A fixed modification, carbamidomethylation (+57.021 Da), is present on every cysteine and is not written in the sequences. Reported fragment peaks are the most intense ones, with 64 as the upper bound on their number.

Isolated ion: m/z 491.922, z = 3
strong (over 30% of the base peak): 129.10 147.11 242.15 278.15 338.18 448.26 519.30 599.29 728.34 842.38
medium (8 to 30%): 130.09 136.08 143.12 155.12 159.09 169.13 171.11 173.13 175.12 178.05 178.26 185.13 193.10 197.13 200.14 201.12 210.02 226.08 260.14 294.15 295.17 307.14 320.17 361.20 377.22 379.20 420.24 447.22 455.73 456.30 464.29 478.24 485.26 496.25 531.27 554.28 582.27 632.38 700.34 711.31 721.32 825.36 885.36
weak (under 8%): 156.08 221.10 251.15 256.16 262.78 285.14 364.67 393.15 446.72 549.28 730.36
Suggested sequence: SLHFNENIAAVMK - very high
Mods: none | Formula: C65H104N18O19S | Explained intensity: 65% | Backbone bonds with an ion: 11 of 12 | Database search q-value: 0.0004 | Source protein: Guanine nucleotide-binding protein-like 3 (Gnl3, Q8CI11) | Species: Mus musculus | Termini: one end was not made by the enzyme
Explained peaks:
y1: 147.11
y2: 278.15
y3: 377.22
y4: 448.26
y5: 519.30
y6: 632.38
b2: 201.12
b3: 338.18
b4: 485.26
b5: 599.29
b6: 728.34
b6++: 364.67
b7: 842.38
b10++: 549.28
y1-H2O: 129.10
y1-NH3: 130.09
y2-H2O: 260.14
b3-H2O: 320.17
b5-NH3: 582.27
b6-NH3: 711.31
b7-NH3: 825.36
a2: 173.13
internal AV-CO: 143.12
internal AV: 171.11
internal IA: 185.13
internal AAV: 242.15
internal LH: 251.15
internal IAA: 256.16
internal HF: 285.14

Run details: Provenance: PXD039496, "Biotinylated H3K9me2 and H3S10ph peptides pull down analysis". The sample originates from Mus musculus. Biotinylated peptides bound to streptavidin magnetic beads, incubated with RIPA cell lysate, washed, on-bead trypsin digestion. The sample: strain: EGFP-SSC cell line; material: spermatogonial stem cell lysate; treatment: H3S10ph peptide bait; time: 48 h differentiation co-culture; extract: biotin-streptavidin peptide pull-down, on-bead digest. Protein digestion was performed with trypsin. Spectrometer: Orbitrap Fusion Lumos. Multiply charged fragments may be listed at their singly charged m/z, since the data were charge-deconvoluted.